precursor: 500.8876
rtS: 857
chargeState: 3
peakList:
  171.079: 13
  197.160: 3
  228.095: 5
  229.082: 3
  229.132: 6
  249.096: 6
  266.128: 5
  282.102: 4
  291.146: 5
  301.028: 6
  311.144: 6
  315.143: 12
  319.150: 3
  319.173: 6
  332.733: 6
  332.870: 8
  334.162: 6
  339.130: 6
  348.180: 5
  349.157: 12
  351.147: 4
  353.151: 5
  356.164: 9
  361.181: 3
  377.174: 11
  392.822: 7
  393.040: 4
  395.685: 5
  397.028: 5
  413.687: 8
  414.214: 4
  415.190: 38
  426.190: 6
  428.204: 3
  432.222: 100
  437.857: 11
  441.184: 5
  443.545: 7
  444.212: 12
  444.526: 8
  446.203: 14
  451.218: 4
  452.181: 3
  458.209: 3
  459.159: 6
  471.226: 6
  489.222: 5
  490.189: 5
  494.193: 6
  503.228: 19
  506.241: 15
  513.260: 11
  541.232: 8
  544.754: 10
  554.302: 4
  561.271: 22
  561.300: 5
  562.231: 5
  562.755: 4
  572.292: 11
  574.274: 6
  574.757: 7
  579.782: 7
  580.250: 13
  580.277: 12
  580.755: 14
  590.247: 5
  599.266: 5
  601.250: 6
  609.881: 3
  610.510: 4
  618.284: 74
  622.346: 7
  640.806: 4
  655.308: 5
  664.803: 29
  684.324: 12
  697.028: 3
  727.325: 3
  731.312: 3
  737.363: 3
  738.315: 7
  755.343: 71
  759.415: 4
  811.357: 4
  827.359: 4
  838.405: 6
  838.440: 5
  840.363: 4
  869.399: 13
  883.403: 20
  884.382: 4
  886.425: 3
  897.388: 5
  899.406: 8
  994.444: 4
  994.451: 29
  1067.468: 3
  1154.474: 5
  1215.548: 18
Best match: GDP[Oxidation]GFQGAHGEP[Oxidation]GSR (confidence 90%)
Modifications: oxidation on P3 and oxidation on P12; Backbone bonds with an ion: 9 of 14; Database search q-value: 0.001; From protein: Collagen alpha-2(IV) chain (Col4a2, P08122); Residues: 361-375; Taxon: Mus musculus; Order not shown by the fragments: G1-D2, G4-F5, G7-A8, G13-R15
Annotated peaks: y_4 = 432.222 | y_6 = 618.284 | y_7 = 755.343 | y_4-NH3 = 415.190 | y_13(2+) = 664.803 | y_5 = 561.271 | y_9 = 883.403 | internal P[Oxidation]GFQG = 503.228 | y_12 = 1215.548 | y_10(2+) = 506.241 | internal P[Oxidation]GFQ = 446.203 | y_7-NH3 = 738.315 | y_3 = 319.173 | y_6-NH3 = 601.250 | y_12-H2O(2+) = 599.266 | b_5 = 490.189 | y_10-NH3 = 994.444 | y_4-H2O = 414.214 | internal DP[Oxidation] = 229.082

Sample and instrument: Organism(s): Mus musculus. Digestion: trypsin. Note that the instrument was impact II.